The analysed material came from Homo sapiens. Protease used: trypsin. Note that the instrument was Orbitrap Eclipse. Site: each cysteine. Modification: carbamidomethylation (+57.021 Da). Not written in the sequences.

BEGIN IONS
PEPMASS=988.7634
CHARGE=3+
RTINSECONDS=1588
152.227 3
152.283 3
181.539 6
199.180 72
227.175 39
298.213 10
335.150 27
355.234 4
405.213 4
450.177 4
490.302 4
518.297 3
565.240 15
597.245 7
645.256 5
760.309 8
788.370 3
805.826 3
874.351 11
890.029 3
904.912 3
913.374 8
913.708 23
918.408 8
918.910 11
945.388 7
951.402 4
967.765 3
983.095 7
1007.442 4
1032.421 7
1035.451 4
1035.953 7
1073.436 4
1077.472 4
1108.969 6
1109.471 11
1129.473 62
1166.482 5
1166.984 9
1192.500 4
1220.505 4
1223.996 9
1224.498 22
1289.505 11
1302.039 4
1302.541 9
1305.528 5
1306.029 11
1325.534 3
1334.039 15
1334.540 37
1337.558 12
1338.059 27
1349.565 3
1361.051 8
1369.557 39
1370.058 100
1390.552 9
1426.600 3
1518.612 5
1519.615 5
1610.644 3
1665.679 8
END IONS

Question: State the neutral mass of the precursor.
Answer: Subtract 1.00728 from the m/z and multiply the result by 3: 2963.268 Da.

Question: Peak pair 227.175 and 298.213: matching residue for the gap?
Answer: Measured gap 71.038 versus residue mass 71.037: a match to alanine (A).

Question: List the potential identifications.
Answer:
* LIAGYDDM[+15.9949]GPHIFQTCPSANYFDCR: 99%

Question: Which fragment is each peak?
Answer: 335.150 y2+; 450.177 y3+; 597.245 y4+; 760.309 y5+; 874.351 y6+; 945.388 y7+; 1032.421 y8+; 1129.473 y9+; 565.240 y9++; 1289.505 y10+; 645.256 y10++; 1390.552 y11+; 1518.612 y12+; 1665.679 y13+; 1035.451 y17++; 1108.969 y18++; 1166.482 y19++; 1223.996 y20++; 1305.528 y21++; 1334.039 y22++; 1369.557 y23++; 913.374 y23+++; 227.175 b2+; 298.213 b3+; 355.234 b4+; 518.297 b5+; 918.408 b16++; 1302.039 y22-CH4SO++; 1325.534 y22-NH3++; 1337.558 y23-CH4SO++; 1361.051 y23-NH3++; 199.180 a2+; 490.302 a5+; 983.095 parent-NH3+++; 405.213 int IAGY; 913.708 y23+++ isotope; 918.910 b16++ isotope; 1035.953 y17++ isotope; 1109.471 y18++ isotope; 1166.984 y19++ isotope; 1224.498 y20++ isotope; 1302.541 y22-CH4SO++ isotope; 1306.029 y21++ isotope; 1334.540 y22++ isotope; 1338.059 y23-CH4SO++ isotope; 1370.058 y23++ isotope; 1519.615 y12+ isotope